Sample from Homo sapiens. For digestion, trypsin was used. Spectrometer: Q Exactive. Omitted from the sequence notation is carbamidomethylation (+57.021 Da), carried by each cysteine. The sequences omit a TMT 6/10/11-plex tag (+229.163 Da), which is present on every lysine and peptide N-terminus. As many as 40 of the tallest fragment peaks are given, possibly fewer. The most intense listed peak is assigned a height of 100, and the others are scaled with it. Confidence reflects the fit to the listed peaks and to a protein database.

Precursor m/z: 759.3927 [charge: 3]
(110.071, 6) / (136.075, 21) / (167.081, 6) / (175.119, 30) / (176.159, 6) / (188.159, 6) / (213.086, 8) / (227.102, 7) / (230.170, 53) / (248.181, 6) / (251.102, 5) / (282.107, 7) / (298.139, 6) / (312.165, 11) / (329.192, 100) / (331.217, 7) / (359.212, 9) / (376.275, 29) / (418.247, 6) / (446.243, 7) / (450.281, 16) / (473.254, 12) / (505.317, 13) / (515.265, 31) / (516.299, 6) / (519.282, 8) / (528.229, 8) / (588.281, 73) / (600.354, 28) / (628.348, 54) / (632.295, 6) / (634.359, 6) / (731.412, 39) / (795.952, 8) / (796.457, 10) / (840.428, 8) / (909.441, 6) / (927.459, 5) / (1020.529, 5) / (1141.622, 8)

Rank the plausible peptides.
ENDPLRT[Phospho]PEALPEEK - 0.99

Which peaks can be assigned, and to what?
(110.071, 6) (?) / (136.075, 21) (?) / (167.081, 6) (?) / (175.119, 30) (?) / (176.159, 6) (?) / (188.159, 6) (?) / (213.086, 8) (?) / (227.102, 7) (?) / (230.170, 53) (intact tag) / (248.181, 6) (?) / (251.102, 5) (?) / (282.107, 7) (?) / (298.139, 6) (internal PEA) / (312.165, 11) (?) / (329.192, 100) (?) / (331.217, 7) (a1) / (359.212, 9) (b1) / (376.275, 29) (y1) / (418.247, 6) (?) / (446.243, 7) (?) / (450.281, 16) (?) / (473.254, 12) (b2) / (505.317, 13) (y2) / (515.265, 31) (?) / (516.299, 6) (?) / (519.282, 8) (b7-H3PO4 2+) / (528.229, 8) (?) / (588.281, 73) (b3) / (600.354, 28) (?) / (628.348, 54) (?) / (632.295, 6) (?) / (634.359, 6) (y3) / (731.412, 39) (y4) / (795.952, 8) (y12-H3PO4 2+) / (796.457, 10) (y12-H3PO4 2+ isotope) / (840.428, 8) (?) / (909.441, 6) (?) / (927.459, 5) (?) / (1020.529, 5) (?) / (1141.622, 8) (y8)

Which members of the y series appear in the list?
y1, y2, y3, y4 and y8.